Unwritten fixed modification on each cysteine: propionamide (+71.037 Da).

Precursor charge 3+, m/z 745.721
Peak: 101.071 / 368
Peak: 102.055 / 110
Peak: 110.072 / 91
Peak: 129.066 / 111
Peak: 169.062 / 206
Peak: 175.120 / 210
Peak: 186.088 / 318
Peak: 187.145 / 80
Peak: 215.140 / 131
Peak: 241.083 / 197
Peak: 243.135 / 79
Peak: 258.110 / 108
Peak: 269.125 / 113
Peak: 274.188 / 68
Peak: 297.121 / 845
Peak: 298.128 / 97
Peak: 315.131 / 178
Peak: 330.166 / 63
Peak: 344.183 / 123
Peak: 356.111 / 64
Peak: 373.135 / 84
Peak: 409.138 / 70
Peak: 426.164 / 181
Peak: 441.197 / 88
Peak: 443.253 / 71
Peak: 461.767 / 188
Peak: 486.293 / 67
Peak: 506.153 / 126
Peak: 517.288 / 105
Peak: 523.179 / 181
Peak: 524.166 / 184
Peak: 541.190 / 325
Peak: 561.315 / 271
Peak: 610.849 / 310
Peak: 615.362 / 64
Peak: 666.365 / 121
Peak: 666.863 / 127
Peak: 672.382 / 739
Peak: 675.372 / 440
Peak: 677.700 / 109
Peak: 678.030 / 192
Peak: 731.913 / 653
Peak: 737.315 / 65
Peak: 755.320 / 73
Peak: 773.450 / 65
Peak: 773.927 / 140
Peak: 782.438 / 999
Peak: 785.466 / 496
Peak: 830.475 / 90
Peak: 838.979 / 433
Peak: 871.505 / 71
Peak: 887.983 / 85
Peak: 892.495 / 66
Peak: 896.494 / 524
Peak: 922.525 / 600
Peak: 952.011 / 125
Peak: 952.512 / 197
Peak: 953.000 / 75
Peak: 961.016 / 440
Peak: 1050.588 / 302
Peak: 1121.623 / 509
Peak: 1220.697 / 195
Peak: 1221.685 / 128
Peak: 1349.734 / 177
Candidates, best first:
1) EGQEDLTLEVAQHLGNNIVR: very high
PTMs: none | Chemical formula: C94H155N29O34 | Calculated mass: 2234.1291 Da | Bond coverage: 15 of 19 | From protein: ATP synthase subunit beta (atpD, A0A1M6HP77) | Residues: 35-54 | Order not shown by the fragments: E1-Q3, N16-I18
What each peak is: 175.120 (y1 +R); 274.188 (y2 +V); 615.362 (y5 +NNI); 672.382 (y6 +G); 785.466 (y7 +L); 922.525 (y8 +H); 461.767 (y8^2+); 1050.588 (y9 +Q); 1121.623 (y10 +A); 561.315 (y10^2+); 1220.697 (y11 +V); 610.849 (y11^2+); 1349.734 (y12 +E); 675.372 (y12^2+); 731.913 (y13^2+ +L); 782.438 (y14^2+ +T); 838.979 (y15^2+ +L); 896.494 (y16^2+ +D); 961.016 (y17^2+ +E); 315.131 (b3 +EGQ); 517.288 (y9-NH3^2+); 666.365 (y12-H2O^2+); 666.863 (y12-NH3^2+); 773.927 (y14-NH3^2+); 887.983 (y16-NH3^2+); 952.011 (y17-H2O^2+); 169.062 (b2-H2O); 297.121 (b3-H2O); 426.164 (b4-H2O); 541.190 (b5-H2O); 755.320 (b7-H2O); 102.055 (a1); 186.088 (internal GQ); 187.145 (internal LT-CO); 215.140 (internal LT); 243.135 (internal LE); 258.110 (internal QE); 330.166 (internal DLT); 344.183 (internal TLE); 373.135 (internal QED); 443.253 (internal DLTL); 101.071 (immonium Q); 110.072 (immonium H); 952.512 (y17-H2O^2+ isotope)

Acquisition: The biological material was derived from Desulfofundulus sp. TPOSR. Recorded for this sample: strain: TPOSR (DSM 110707); genome: GCF_011393055.1; material: cells; treatment: lactate (20 mM) as electron donor; time: mid-exponential phase. Proteolysis was carried out with trypsin. Precursors were fragmented using HCD; instrument: Orbitrap Exploris 480.